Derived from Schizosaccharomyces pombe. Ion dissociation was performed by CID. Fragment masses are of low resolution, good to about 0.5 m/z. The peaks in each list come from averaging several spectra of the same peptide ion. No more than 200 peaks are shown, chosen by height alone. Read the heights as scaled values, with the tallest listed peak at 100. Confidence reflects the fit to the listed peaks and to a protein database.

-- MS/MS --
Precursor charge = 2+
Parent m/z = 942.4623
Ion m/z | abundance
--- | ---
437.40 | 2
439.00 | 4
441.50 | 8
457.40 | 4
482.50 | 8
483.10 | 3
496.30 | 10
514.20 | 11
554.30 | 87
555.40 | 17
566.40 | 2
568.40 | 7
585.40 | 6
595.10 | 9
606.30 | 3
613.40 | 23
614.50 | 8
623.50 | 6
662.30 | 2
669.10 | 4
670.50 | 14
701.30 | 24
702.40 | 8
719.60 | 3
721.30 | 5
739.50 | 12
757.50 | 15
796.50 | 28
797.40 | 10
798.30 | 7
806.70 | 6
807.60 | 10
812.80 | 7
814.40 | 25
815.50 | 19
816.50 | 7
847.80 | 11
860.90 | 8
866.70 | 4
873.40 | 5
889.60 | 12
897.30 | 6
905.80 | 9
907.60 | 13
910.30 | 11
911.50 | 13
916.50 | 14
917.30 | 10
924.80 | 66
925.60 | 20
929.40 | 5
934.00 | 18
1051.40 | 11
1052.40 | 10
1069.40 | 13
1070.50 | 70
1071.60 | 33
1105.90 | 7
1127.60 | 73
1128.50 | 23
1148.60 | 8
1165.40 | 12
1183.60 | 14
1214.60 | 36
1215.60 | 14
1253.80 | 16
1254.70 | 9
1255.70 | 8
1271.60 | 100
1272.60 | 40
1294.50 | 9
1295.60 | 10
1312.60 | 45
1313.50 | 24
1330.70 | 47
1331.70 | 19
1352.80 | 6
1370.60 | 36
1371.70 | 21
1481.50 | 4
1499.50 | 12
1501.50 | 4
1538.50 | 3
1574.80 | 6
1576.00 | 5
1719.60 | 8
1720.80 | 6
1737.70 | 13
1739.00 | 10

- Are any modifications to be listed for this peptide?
  Negative.

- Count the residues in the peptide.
  Its length is 18 residues.

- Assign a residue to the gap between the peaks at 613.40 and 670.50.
  A residue mass of 57.02, that of glycine (G), matches the observed gap of 57.10.

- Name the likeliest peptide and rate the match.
  - GDVLEVGSGPGTNFPFYK (prob. 99%)

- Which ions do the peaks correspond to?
  y3 457.40, b5-H2O 496.30, b5 514.20, y4 554.30, y4 isotope 555.40, a6 585.40, b6 613.40, b6 isotope 614.50, b7 670.50, y5 701.30, y5 isotope 702.40, b8-H2O 739.50, b8 757.50, b9-H2O 796.50, b9 814.40, b10 911.50, y7 916.50, b12-H2O 1051.40, b12 1069.40, y9 1070.50, y9 isotope 1071.60, y10 1127.60, y10 isotope 1128.50, b13 1183.60, y11 1214.60, y11 isotope 1215.60, y12 1271.60, y12 isotope 1272.60, b14-H2O 1312.60, b14-H2O isotope 1313.50, b14 1330.70, b14 isotope 1331.70, y13-H2O 1352.80, y13 1370.60, y13 isotope 1371.70, y14 1499.50, b16 1574.80, b16 isotope 1576.00, b17 1737.70

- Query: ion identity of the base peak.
  m/z 1271.60 = y12; the last 12 residues (GSGPGTNFPFYK), charge 1+.

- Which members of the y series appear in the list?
  y3, y4, y5, y7, y9, y10, y11, y12, y13 and y14.

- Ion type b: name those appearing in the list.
  b5, b6, b7, b8, b9, b10, b12, b13, b14, b16 and b17.

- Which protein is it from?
  Uncharacterized methyltransferase C3B9.04, mitochondrial (SPBC3B9.04, O43033), residues 86 to 103.